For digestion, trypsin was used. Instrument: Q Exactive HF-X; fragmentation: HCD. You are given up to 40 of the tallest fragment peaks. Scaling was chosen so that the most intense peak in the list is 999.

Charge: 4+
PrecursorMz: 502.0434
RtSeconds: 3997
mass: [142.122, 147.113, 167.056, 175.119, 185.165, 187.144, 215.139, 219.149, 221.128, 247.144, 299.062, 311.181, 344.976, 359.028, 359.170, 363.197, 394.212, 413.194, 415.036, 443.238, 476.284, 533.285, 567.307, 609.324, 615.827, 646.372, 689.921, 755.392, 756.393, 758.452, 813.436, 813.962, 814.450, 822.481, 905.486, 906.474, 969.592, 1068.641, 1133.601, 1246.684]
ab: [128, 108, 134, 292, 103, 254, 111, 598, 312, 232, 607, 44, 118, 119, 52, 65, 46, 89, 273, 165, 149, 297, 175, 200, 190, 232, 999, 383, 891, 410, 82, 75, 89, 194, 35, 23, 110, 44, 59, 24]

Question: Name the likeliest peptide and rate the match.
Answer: ITFQHPGRVPLILNMIR - 0.99

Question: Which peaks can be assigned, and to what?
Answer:
y1 175.119
a2 187.144
b2 215.139
internal-PGR 311.181
internal-FQH 413.194
y4 533.285
b10++ 567.307
y5 646.372
y12++ 689.921
y13++ 758.452
y14-NH3++ 813.962
y14++ 822.481
y8 969.592

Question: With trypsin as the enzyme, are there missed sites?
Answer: Uncut after R8; total 1.